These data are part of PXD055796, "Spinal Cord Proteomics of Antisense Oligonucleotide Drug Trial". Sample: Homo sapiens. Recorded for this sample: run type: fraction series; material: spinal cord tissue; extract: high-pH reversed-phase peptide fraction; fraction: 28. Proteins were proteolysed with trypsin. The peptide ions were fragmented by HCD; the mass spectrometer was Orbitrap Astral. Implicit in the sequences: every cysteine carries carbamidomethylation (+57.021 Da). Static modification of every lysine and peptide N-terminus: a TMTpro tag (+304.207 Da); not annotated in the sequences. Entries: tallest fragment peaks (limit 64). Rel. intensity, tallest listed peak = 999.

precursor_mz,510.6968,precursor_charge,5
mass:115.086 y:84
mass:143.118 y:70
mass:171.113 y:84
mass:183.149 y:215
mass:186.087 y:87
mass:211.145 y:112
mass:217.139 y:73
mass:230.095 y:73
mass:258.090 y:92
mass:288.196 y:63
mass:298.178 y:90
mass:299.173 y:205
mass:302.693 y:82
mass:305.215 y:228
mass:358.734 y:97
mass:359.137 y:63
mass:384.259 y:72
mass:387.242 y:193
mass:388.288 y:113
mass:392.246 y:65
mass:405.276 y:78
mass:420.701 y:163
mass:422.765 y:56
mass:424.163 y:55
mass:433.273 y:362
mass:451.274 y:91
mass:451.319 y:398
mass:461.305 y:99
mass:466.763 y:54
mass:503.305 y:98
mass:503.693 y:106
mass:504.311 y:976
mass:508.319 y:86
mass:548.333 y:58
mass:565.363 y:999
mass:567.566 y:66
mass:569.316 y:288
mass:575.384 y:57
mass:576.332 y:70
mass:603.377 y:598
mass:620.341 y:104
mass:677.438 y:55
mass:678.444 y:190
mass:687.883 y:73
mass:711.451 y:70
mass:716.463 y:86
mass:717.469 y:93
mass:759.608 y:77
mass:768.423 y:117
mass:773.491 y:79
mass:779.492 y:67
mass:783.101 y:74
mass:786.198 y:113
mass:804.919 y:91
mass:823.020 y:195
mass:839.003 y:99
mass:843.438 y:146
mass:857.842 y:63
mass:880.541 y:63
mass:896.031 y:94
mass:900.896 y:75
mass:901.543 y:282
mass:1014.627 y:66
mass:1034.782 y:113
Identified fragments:
- y1, 451.319
- y2, 565.363
- y3, 678.444
- y4, 779.492
- y5, 880.541
- y7++, 569.316
- y11++, 768.423
- b1, 433.273
- b2, 504.311
- b3, 603.377
- b4, 716.463
- b5, 773.491
- b7, 901.543
- b8, 1014.627
- y2-NH3, 548.333
- a1, 405.276
- a3, 575.384
- int(AV-CO), 143.118
- int(AV), 171.113
- int(LP-CO), 183.149
- int(GAG), 186.087
- int(LP), 211.145
- int(PC-CO), 230.095
- int(PC), 258.090
- int(PIS), 298.178
- int(LGAG), 299.173
- int(TPC), 359.137
- intact tag, 305.215
Match: QAVLGAGLPISTPCTTINK (secure)
Modified residues: only the fixed ones | Molecular formula: C100[13C]14H195N25[15N]4O33S | Mass error: -2.7 ppm | Measured neutral mass: 2548.448 Da